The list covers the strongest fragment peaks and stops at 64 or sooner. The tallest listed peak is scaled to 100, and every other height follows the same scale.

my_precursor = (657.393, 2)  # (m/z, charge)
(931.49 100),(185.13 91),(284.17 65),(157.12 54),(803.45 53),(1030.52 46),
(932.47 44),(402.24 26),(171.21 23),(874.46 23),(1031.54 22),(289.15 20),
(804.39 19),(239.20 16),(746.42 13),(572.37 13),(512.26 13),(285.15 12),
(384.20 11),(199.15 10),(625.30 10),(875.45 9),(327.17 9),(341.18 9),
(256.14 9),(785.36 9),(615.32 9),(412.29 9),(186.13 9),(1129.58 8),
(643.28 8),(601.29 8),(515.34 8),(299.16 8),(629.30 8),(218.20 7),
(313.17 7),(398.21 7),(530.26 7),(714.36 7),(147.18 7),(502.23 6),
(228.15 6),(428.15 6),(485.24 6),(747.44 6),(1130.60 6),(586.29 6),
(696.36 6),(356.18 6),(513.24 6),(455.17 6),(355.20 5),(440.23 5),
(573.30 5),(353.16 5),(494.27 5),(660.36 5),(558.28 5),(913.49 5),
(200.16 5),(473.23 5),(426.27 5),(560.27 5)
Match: AIVVGAGSSGLIAAK
Confidence: secure
Modified residues: none
Monoisotopic mass: 1312.7715 Da
Matched intensity: 73%
Backbone bonds with an ion: 12 of 14
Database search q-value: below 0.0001
Measured neutral mass: 1312.771 Da
Ion assignments:
147.18 → y(1)
157.12 → a(2)
185.13 → b(2)
218.20 → y(2)
256.14 → a(3)
284.17 → b(3)
289.15 → y(3)
355.20 → a(4)
384.20 → y(4)-H2O
402.24 → y(4)
412.29 → a(5)
440.23 → b(5)
494.27 → b(6)-NH3
515.34 → y(5)
572.37 → y(6)
573.30 → y(6) M+1
714.36 → a(9)
746.42 → y(8)
747.44 → y(8) M+1
785.36 → y(9)-H2O
803.45 → y(9)
804.39 → y(9) M+1
874.46 → y(10)
875.45 → y(10) M+1
913.49 → y(11)-H2O
931.49 → y(11)
932.47 → y(11) M+1
1030.52 → y(12)
1031.54 → y(12) M+1
1129.58 → y(13)
1130.60 → y(13) M+1

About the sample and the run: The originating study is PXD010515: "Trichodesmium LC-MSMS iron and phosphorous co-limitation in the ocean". Biological source: Trichodesmium erythraeum IMS101. Sample details: strain: IMS101. enzyme=trypsin. Mass spectrometer: Orbitrap Fusion. Expect fragment mass errors of up to 0.5 m/z.